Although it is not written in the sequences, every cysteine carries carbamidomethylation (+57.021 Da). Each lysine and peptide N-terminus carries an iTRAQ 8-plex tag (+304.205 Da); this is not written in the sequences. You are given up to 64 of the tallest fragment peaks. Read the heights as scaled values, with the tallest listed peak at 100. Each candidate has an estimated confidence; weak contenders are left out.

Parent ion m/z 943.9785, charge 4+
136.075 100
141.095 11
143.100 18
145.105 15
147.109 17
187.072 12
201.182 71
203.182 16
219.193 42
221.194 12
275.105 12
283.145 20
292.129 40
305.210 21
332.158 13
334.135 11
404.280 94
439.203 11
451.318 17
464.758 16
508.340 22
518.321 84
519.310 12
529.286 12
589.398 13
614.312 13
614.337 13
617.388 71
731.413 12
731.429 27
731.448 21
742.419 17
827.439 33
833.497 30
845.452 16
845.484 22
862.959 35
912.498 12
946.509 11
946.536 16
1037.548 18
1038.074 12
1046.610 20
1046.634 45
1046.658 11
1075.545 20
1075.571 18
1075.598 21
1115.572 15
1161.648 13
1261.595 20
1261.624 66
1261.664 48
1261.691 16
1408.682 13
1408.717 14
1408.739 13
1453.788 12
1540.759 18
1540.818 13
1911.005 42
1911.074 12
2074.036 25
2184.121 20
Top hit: VNVNNTEGEFYQYSVALSYEDGRPVEGK
Confidence: 99%
Mods: only the fixed ones; Chemical formula: C153[13C]14H254N42[15N]2O55; Theoretical neutral mass: 3771.8842 Da; Mass error: +0.2 ppm; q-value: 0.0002; Protein match: Protein argonaute (Ahy_A07g031552, A0A445C479); Location: 67-94; Taxon: Arachis hypogaea; Neutral mass: 3771.885 Da
Matched peaks:
y(1) 451.32
y(2) 508.34
y(5) 833.50
y(7) 1046.63
y(8) 1161.65
y(11) 1540.82
y(12)^2 827.44
y(13)^2 862.96
y(14)^2 912.50
y(15) 1911.01
y(16) 2074.04
y(16)^2 1037.55
b(1) 404.28
b(2) 518.32
b(3) 617.39
b(4) 731.43
b(5) 845.48
b(6) 946.54
b(7) 1075.57
b(9) 1261.62
b(10) 1408.72
y(17)-H2O 2184.12
b(8)-NH3 1115.57
a(3) 589.40
int(EG) 187.07
int(YQ) 292.13
imm(Y) 136.08
intact tag 305.21

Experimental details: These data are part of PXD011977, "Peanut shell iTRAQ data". The sample under study is from Arachis hypogaea. Conditions of this sample: run type: fraction series; material: shell; extract: high-pH reversed-phase peptide fraction; itraq channels: mixed treatment conditions. Proteins were cut into peptides with trypsin. Measured on TripleTOF 5600.